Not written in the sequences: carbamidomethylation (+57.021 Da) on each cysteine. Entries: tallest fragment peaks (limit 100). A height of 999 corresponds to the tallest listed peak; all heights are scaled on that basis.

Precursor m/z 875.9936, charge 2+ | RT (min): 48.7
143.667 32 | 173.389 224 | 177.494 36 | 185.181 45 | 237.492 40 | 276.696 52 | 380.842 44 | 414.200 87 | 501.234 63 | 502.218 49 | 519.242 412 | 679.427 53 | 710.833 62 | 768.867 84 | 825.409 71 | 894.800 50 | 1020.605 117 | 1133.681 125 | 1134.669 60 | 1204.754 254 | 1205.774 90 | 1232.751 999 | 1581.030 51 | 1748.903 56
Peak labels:
* 414.20 = int. PTNT
* 501.23 = y5-H2O
* 502.22 = y5-NH3
* 519.24 = y5
* 679.43 = b7
* 1020.61 = b11
* 1133.68 = b12
* 1204.75 = a13
* 1232.75 = b13
Hits:
1. RAAPIGIGGVQIVPTNTS | uncertain
Measured neutral mass: 1749.973 Da

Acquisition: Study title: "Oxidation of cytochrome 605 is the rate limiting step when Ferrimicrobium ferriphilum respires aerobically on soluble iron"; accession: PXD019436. Species sampled: Ferrimicrobium acidiphilum DSM 19497. Recorded for this sample: run type: fraction series; strain: DSM 19497; material: cells; fraction: basic reverse phase fraction 12. Protease: trypsin. Acquisition: HCD on Orbitrap Fusion.